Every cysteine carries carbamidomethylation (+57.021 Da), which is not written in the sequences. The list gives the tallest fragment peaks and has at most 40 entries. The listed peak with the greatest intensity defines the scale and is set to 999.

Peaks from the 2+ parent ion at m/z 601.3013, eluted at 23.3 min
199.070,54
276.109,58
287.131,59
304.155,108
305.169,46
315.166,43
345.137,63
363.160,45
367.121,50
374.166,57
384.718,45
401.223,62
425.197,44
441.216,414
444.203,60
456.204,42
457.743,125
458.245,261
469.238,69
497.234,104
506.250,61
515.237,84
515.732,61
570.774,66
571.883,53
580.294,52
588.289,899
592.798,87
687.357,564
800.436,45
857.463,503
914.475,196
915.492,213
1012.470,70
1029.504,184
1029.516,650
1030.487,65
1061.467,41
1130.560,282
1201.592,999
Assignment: ATDGGLVFHER (near certain)
Mods: none; Precursor mass error: -0.6 ppm; Matched intensity: 75%; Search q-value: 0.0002; From protein: Limonene-1,2-epoxide hydrolase (CCNA_03056, A0A0H3CC86); Protein positions: 74-84; Neutral mass: 1200.588 Da; Peptide ends: one end was not made by the enzyme
Annotated peaks: 287.131 (y2-NH3) | 345.137 (b4) | 441.216 (y3) | 457.743 (y8++) | 497.234 (b6-H2O) | 506.250 (y9-H2O++) | 515.237 (b6) | 588.289 (y4) | 592.798 (prec-NH3++) | 687.357 (y5) | 800.436 (y6) | 857.463 (y7) | 914.475 (y8) | 1012.470 (y9-NH3) | 1029.516 (y9) | 1130.560 (y10) | 1201.592 (prec)

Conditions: The sample derives from Caulobacter vibrioides NA1000. Experimental condition: strain: NA1000; medium: PYE. The protease here was trypsin. The mass spectrometer was timsTOF Pro.